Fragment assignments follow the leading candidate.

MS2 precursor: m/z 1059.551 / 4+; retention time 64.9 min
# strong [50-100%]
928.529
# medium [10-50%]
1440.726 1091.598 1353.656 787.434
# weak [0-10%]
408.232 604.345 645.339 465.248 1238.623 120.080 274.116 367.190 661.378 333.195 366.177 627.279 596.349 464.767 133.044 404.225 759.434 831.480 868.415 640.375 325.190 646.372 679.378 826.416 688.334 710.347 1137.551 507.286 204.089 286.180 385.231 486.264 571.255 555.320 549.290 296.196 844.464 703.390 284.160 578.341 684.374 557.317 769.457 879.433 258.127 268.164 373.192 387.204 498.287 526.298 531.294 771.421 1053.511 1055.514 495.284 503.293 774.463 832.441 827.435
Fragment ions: 120.080 = Imm-F | 133.044 = Imm-C(cam) | 258.127 = AW internal | 286.180 = ATL internal | 325.190 = PGAV internal | 333.195 = y2 | 366.177 = b4-18 | 373.192 = LVC[Carbamidomethyl] internal | 387.204 = y3-17 | 404.225 = y3 | 464.767 = y9^2 | 465.248 = b5-18 | 503.293 = y4 | 604.345 = y5 | 679.378 = b7-18 | 774.463 = y7 | 827.435 = b8-17 | 831.480 = y8 | 844.464 = b8 | 928.529 = y9 | 1091.598 = y10 | 1440.726 = y13
Best hit: ANPTVTLFPPSSEELQANKATLVC[Carbamidomethyl]LISDFYPGAVTVAWK (prob. 90%)
Mods: carbamidomethylation on C24 | Calculated mass: 4234.1660 Da | Intensity explained: 54% | Backbone bonds with an ion: 10 of 38 | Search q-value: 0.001 | Neutral mass: 4234.175 Da | Residues the ladder does not order: A1-F8, P9-I26, S27-F29, A33-V34, W38-K39

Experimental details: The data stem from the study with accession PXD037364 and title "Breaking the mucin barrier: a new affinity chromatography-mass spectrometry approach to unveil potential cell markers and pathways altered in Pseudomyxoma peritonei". The study's record names Homo sapiens and Trypanosoma cruzi cruzi. The study develops an affinity chromatography protocol to deplete glycoproteins, albumin and immunoglobulins from mucinous pseudomyxoma peritonei tumours so that their proteome can be measured. Soft and hard mucin samples from low- and high-grade tumours were compared with control appendix and normal colon tissue by SWATH label-free quantification. Protease for the digest: trypsin. Instrument = TripleTOF 6600.